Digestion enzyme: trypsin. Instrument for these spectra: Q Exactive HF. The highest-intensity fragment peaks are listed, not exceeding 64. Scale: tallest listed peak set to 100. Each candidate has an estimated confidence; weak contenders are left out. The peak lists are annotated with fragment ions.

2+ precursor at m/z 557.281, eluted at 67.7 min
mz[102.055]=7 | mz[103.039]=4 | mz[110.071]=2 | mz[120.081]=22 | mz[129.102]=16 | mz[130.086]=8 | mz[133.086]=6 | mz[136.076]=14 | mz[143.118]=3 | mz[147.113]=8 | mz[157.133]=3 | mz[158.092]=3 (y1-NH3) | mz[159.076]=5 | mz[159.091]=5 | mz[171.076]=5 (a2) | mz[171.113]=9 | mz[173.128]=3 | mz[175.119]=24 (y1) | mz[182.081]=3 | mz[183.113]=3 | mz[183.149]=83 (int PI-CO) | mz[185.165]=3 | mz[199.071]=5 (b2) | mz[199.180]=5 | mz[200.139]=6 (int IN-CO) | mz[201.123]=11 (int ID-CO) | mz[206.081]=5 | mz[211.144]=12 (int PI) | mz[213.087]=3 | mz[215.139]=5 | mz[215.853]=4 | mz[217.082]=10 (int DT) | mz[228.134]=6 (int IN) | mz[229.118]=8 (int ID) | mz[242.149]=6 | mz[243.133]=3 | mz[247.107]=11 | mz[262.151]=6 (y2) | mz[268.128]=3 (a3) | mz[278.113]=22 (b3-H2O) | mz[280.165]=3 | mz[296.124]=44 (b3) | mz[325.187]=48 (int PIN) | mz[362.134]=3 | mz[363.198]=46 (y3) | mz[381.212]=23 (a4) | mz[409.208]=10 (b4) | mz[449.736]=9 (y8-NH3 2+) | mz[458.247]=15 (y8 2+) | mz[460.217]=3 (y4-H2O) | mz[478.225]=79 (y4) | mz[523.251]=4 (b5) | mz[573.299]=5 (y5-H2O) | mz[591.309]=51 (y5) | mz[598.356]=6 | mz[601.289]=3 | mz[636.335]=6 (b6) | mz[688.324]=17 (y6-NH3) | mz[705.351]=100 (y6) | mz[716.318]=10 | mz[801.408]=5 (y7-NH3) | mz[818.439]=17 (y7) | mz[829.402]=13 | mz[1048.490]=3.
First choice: [Gln->pyro-Glu]-QSPINIDTSR [near certain]
Modifications: cyclisation to pyroglutamate on the N-terminus | Elemental formula: C46H76N14O18 | Theoretical neutral mass: 1112.5462 Da | Share of listed intensity explained: 77% | Bond coverage: 8 of 9 | Source protein: Alpha carbonic anhydrase 16 (CA16, A0A1B0Y5I0) | Residues: 55-64 | Neutral mass: 1112.547 Da | Order not shown by the fragments: Q1-S2